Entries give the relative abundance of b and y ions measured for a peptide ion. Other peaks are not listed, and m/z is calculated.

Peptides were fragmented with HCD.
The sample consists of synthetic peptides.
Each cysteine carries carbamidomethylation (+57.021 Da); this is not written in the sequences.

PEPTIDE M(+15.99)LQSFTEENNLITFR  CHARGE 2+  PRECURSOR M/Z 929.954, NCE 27
(175.119,180) y1
(261.127,450) b2
(322.187,190) y2
(389.185,680) b3
(423.235,990) y3
(476.217,160) b4
(536.319,350) y4
(623.286,60) b5
(649.403,120) y5
(724.333,70) b6
(763.446,130) y6
(799.894,60) y13^2
(877.489,280) y7
(982.419,30) b8
(1006.532,380) y8
(1135.574,480) y9
(1236.622,1000) y10
(1323.589,70) b11
(1383.690,460) y11
(1436.673,40) b12
(1470.722,820) y12
(1598.781,240) y13

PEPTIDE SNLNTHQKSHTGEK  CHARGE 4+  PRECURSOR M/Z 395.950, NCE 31
(147.113,690) y1
(167.092,50) y3^2
(202.082,780) b2
(217.616,90) y4^2
(276.155,140) y2
(286.145,210) y5^2
(315.166,70) b3
(329.661,180) y6^2
(333.177,470) y3
(351.181,240) y9^3
(384.863,430) y10^3
(393.709,50) y7^2
(416.874,270) b11^3
(422.878,400) y11^3
(434.225,890) y4
(457.738,110) y8^2
(460.572,490) y12^3
(526.268,950) y9^2
(571.283,370) y5
(576.791,670) y10^2
(624.808,470) b11^2
(633.813,1000) y11^2
(658.315,570) y6
(690.355,100) y12^2
(786.410,300) y7
(914.469,240) y8
(1051.528,50) y9

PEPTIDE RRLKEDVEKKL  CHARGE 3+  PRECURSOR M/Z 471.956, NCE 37
(132.102,80) y1
(260.197,180) y2
(342.219,80) b5^2
(399.733,1000) b6^2
(449.267,170) b7^2
(513.788,490) b8^2
(577.836,780) b9^2
(641.883,60) b10^2

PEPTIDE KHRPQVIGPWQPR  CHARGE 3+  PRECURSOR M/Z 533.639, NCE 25
(272.172,20) y2
(324.190,20) b5^2
(342.185,90) y5^2
(370.696,60) y6^2
(373.725,90) b6^2
(400.230,10) y3
(422.262,20) b3
(427.238,20) y7^2
(430.267,220) b7^2
(458.777,110) b8^2
(586.310,30) y4
(589.327,20) y10^2
(664.373,30) b11^2
(667.378,110) y11^2
(683.362,110) y5
(735.907,1000) y12^2
(740.384,270) y6
(746.442,20) b6
(853.468,60) y7
(859.526,40) b7
(916.548,30) b8

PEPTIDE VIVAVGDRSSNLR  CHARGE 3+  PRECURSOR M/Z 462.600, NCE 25
(213.160,100) b2
(312.228,10) b3
(366.709,10) y6^2
(452.733,40) y8^2
(502.268,70) y9^2
(537.786,220) y10^2
(587.320,1000) y11^2
(643.862,90) y12^2

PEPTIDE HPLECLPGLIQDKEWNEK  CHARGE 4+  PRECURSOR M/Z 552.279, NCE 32
(147.113,70) y1
(235.119,150) b2
(276.155,30) y2
(319.142,50) b5^2
(348.203,60) b3
(390.198,60) y3
(477.246,190) b4
(486.253,340) y12^3
(538.754,20) y8^2
(576.278,80) y4
(577.291,20) y14^3
(595.296,100) y9^2
(637.276,560) b5
(651.838,70) y10^2
(680.349,250) y11^2
(705.320,80) y5
(728.875,1000) y12^2
(750.360,120) b6
(785.417,10) y13^2
(833.415,90) y6
(904.435,20) b8
(948.442,90) y7
(1076.501,90) y8
(1189.585,50) y9